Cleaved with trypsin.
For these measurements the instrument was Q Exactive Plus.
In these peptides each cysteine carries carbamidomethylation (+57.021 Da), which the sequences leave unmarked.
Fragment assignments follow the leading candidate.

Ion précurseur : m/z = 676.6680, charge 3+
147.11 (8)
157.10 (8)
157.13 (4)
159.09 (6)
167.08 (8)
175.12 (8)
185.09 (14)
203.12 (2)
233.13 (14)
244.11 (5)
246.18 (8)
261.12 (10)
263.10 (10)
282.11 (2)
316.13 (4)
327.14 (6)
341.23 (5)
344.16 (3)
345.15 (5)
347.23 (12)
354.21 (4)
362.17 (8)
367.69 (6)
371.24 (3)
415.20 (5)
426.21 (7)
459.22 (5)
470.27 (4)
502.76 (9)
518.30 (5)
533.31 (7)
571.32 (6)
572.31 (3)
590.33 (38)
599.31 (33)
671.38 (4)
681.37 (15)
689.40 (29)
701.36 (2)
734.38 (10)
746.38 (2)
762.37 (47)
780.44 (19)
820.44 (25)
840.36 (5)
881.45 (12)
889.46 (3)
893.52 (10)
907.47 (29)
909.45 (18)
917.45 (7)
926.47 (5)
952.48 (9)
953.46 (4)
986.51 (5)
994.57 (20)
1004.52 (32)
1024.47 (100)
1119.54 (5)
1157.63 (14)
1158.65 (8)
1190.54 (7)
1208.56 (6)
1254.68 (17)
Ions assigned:
m/z 147.11: y1 +K
m/z 246.18: y2 +V
m/z 347.23: y3 +T
m/z 533.31: y4 +W
m/z 590.33: y5 +G
m/z 689.40: y6 +V
m/z 820.44: y7 +M
m/z 907.47: y8 +S
m/z 1004.52: y9 +P
m/z 502.76: y9(2+)
m/z 1119.54: y10 +D
m/z 341.23: b3 +ALR
m/z 470.27: b4 +E
m/z 599.31: b5 +E
m/z 762.37: b6 +Y
m/z 909.45: b7 +F
m/z 1024.47: b8 +D
m/z 1208.56: b10 +PS
m/z 572.31: y5-18
m/z 889.46: y8-18
m/z 986.51: y9-18
m/z 1190.54: b10-18
m/z 157.13: a2
m/z 571.32: a5
m/z 734.38: a6
m/z 881.45: a7
m/z 157.10: int VG
m/z 167.08: int PS-18
m/z 185.09: int PS
m/z 244.11: int GW
m/z 263.10: int FD
m/z 316.13: int PSM
m/z 327.14: int GWT-18
m/z 345.15: int GWT
m/z 415.20: int PSMV
m/z 159.09: imm. W
Best candidate: ALREEYFDPSMVGWTVK (prob. 99%)
Theoretical neutral mass: 2026.9822 Da; Mass error: -0.0 ppm; Explained intensity: 71%; Bonds covered: 14 of 16; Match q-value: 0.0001
Further peaks fit a co-eluting peptide: PPYTIVYFPVR, charge 2, m/z 676.37; its peaks: y1 175.12, y3 371.24, b4 459.22, y4 518.30, b6 671.38, y5 681.37, y6 780.44, y7 893.52, y8 994.57, y9 1157.63, y10 1254.68